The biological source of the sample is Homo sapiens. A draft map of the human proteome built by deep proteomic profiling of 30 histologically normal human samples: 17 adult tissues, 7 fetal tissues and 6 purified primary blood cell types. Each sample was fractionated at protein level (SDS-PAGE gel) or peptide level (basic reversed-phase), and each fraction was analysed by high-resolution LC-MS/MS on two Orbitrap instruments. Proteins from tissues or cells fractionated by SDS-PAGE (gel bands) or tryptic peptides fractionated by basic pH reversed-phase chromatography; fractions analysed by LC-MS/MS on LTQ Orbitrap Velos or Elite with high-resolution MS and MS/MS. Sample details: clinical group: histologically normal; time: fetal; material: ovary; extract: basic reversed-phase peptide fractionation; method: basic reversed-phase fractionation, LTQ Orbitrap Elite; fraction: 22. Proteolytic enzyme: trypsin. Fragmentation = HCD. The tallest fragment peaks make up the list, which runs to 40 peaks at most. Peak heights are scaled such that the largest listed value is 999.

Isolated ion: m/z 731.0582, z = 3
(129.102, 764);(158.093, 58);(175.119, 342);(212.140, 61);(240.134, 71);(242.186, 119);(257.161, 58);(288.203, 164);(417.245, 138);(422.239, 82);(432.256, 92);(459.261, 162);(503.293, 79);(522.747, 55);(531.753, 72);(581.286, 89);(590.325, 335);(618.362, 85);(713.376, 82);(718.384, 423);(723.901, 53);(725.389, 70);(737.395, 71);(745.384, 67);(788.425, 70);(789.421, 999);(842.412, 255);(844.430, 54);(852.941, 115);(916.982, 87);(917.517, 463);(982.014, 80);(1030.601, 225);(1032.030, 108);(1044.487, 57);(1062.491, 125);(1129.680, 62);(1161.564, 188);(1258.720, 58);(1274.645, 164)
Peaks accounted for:
ion	m/z
y1 +R	175.119
y4 +GTV	432.256
y5 +A	503.293
y6 +S	590.325
y7 +Q	718.384
y8 +A	789.421
y9 +K	917.517
y9++	459.261
y10 +L	1030.601
y11 +V	1129.680
y12 +E	1258.720
y14++ +ST	723.901
y15++ +E	788.425
y16++ +E	852.941
y17++ +K	916.982
y19++ +TE	1032.030
b6	745.384
b9 +STE	1062.491
b9++	531.753
b10 +V	1161.564
b10++	581.286
b11 +L	1274.645
b13++ +KA	737.395
y1-NH3	158.093
y2-NH3	257.161
y16-NH3++	844.430
b2-H2O	212.140
b9-H2O	1044.487
b9-H2O++	522.747
prec-NH3+++	725.389
internal LK	242.186
Sequences that fit: {"KTEKEESTEVLKAQSAGTVR": "confident, 99%"}
Monoisotopic mass: 2190.1492 Da; Intensity explained: 74%; Bonds covered: 15 of 19; Source protein: Calpastatin (CAST, P20810); Residues: 250-269; Measured neutral mass: 2190.153 Da